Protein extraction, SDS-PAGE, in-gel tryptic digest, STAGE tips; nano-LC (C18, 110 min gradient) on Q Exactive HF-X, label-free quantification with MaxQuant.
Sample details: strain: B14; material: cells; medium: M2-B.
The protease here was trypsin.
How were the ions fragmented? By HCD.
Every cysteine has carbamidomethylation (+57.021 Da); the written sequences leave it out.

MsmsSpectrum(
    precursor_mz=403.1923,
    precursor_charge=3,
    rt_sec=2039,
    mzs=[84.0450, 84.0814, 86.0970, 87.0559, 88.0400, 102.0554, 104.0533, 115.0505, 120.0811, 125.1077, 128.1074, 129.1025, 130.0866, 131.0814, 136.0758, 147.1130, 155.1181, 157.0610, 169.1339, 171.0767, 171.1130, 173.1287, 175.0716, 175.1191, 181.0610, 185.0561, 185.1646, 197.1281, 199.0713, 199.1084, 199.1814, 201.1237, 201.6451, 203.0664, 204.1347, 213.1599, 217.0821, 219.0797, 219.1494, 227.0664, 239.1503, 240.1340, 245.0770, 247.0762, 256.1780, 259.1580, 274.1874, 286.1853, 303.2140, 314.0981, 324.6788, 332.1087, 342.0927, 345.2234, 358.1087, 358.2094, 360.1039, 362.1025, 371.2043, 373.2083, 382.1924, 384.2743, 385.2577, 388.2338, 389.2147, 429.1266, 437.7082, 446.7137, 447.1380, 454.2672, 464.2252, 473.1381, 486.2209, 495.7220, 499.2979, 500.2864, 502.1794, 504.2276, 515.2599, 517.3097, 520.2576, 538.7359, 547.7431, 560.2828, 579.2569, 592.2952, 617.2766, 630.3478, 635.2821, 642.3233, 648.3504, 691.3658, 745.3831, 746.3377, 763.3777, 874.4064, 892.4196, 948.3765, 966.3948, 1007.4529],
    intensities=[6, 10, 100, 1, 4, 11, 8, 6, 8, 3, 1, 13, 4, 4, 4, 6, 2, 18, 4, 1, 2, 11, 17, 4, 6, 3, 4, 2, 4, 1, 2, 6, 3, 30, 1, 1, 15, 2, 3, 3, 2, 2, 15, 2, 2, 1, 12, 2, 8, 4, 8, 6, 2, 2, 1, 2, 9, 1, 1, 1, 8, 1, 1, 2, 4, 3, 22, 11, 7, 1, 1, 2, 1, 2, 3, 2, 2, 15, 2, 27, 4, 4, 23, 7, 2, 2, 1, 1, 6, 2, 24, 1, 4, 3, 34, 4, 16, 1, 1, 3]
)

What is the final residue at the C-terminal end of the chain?
Lysine, i.e. K.

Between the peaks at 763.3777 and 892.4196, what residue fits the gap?
Observed difference: 129.0419. Matching residue: glutamate (E). Residue mass: 129.0426.

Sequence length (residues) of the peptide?
Residue count: 10.

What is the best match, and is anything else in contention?
LSDEDMDVRK (confidence 0.99)

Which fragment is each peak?
imm. E-H2O 84.05 | imm. K-NH3 84.08 | imm. L/I 86.10 | imm. D 88.04 | imm. E 102.06 | imm. M 104.05 | y1-H2O 129.10 | y1-NH3 130.09 | y1 147.11 | a2 173.13 | SD-CO internal 175.07 | SD-H2O internal 185.06 | b2 201.12 | y3 2+ 201.65 | SD internal 203.07 | DE-CO internal 217.08 | DM-CO internal 219.08 | DE-H2O internal 227.07 | DE internal 245.08 | DM internal 247.08 | VR internal 256.18 | y4 2+ 259.16 | y2-NH3 286.19 | y2 303.21 | SDE-H2O internal 314.10 | y5 2+ 324.68 | SDE internal 332.11 | DED-H2O internal 342.09 | DED internal 360.10 | DMD internal 362.10 | DVR internal 371.20 | y6 2+ 382.19 | y3-H2O 384.27 | y3-NH3 385.26 | y7-H2O 2+ 437.71 | y7 2+ 446.71 | SDED internal 447.14 | y4-H2O 499.30 | y4-NH3 500.29 | y8 2+ 504.23 | y4 517.31 | y9-H2O 2+ 538.74 | y9 2+ 547.74 | y5 648.35 | y6 763.38 | y7-H2O 874.41 | y7 892.42 | y8 1007.45

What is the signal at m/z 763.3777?
The peak at m/z 763.3777 belongs to y6, i.e. the last 6 residues (DMDVRK), charge 1+.

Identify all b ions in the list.
b2.

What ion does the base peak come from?
For m/z 86.0970, the assignment is imm. L/I: the immonium ion of leucine or isoleucine.

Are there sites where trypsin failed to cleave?
1 altogether: after R9.